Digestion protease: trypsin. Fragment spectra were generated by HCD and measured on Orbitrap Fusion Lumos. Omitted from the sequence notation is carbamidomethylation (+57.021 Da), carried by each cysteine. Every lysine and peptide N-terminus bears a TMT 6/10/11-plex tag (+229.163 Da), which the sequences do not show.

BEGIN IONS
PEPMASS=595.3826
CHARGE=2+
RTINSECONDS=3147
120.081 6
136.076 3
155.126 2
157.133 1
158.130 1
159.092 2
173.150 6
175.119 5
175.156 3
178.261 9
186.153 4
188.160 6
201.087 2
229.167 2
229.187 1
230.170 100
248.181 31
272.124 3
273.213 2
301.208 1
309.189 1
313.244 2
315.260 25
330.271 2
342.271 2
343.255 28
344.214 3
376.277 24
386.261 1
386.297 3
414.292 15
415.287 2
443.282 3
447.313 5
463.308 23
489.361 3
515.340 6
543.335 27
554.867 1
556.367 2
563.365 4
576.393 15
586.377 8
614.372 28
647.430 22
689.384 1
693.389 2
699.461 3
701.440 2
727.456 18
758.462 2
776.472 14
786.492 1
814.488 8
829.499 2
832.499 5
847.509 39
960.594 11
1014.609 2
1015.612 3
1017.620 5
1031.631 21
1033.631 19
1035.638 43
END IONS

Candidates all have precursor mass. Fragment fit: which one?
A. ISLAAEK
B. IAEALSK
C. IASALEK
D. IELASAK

Result: B, IAEALSK. Matching the b and y ions to the spectrum gives 4 for A, 12 for B, 6 for C and 5 for D.

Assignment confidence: 0.99
Fragment matches:
ion	m/z
cleaved tag	230.170
y_6	847.509
b_1	343.255
b_4	614.372
b_3	543.335
a_1	315.260
y_1	376.277
y_2	463.308
y_4	647.430
b_5	727.456
b_2	414.292
y_3	576.393
y_5	776.472
precursor-H2O++	586.377
b_6	814.488
a_3	515.340
a_2	386.297
a_5	699.461
AEA internal	272.124
y_5-H2O	758.462
AE internal	201.087
y_6-H2O	829.499
a_6	786.492